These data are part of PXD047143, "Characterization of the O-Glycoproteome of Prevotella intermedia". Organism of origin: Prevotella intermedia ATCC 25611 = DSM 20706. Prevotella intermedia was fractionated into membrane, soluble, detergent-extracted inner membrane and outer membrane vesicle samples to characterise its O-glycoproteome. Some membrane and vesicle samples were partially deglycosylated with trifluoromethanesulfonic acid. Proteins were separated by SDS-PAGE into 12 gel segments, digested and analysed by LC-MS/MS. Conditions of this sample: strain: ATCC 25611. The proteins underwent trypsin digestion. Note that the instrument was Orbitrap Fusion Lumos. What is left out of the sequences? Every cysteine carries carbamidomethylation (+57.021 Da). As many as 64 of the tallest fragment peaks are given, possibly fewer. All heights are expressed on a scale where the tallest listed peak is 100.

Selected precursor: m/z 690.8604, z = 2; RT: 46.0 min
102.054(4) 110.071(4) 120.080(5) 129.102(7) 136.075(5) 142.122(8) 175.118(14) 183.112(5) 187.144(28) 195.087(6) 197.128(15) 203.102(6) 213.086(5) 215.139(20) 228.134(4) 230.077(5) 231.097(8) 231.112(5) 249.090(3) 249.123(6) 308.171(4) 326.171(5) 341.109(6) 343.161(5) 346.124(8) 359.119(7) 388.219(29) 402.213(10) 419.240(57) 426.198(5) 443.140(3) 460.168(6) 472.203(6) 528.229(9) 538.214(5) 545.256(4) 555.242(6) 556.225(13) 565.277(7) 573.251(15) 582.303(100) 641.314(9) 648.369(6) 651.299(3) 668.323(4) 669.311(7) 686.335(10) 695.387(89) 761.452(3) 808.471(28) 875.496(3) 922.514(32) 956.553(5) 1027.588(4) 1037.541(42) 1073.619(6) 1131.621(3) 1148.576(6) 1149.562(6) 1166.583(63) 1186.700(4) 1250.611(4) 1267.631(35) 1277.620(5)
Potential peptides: {"ITEDNLIYPFR": "99%"}
Theoretical neutral mass: 1379.7085 Da
Precursor error: -1.6 ppm
Explained intensity: 82%
Bonds covered: 9 of 10
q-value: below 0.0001
Fragment annotation:
102.054(4) [imm. E] 110.071(4) [?] 120.080(5) [imm. F] 129.102(7) [?] 136.075(5) [imm. Y] 142.122(8) [?] 175.118(14) [y1] 183.112(5) [?] 187.144(28) [a2] 195.087(6) [?] 197.128(15) [b2-H2O] 203.102(6) [internal TE-CO] 213.086(5) [internal TE-H2O] 215.139(20) [b2] 228.134(4) [internal NL] 230.077(5) [internal DN] 231.097(8) [internal TE] 231.112(5) [?] 249.090(3) [?] 249.123(6) [?] 308.171(4) [?] 326.171(5) [b3-H2O] 341.109(6) [internal EDN-H2O] 343.161(5) [internal DNL] 346.124(8) [internal TED] 359.119(7) [internal EDN] 388.219(29) [?] 402.213(10) [y3-NH3] 419.240(57) [y3] 426.198(5) [?] 443.140(3) [?] 460.168(6) [internal TEDN] 472.203(6) [internal EDNL] 528.229(9) [?] 538.214(5) [?] 545.256(4) [a5] 555.242(6) [b5-H2O] 556.225(13) [b5-NH3] 565.277(7) [y4-NH3] 573.251(15) [b5] 582.303(100) [y4] 641.314(9) [?] 648.369(6) [?] 651.299(3) [?] 668.323(4) [b6-H2O] 669.311(7) [b6-NH3] 686.335(10) [b6] 695.387(89) [y5] 761.452(3) [?] 808.471(28) [y6] 875.496(3) [?] 922.514(32) [y7] 956.553(5) [?] 1027.588(4) [?] 1037.541(42) [y8] 1073.619(6) [?] 1131.621(3) [?] 1148.576(6) [y9-H2O] 1149.562(6) [y9-NH3] 1166.583(63) [y9] 1186.700(4) [?] 1250.611(4) [y10-NH3] 1267.631(35) [y10] 1277.620(5) [?]
Likely interfering peptide: EFETNLFIPGSK, 2+, precursor 691.35. Ions: y4 388.219, y6 648.369, y7 761.452, y8 875.496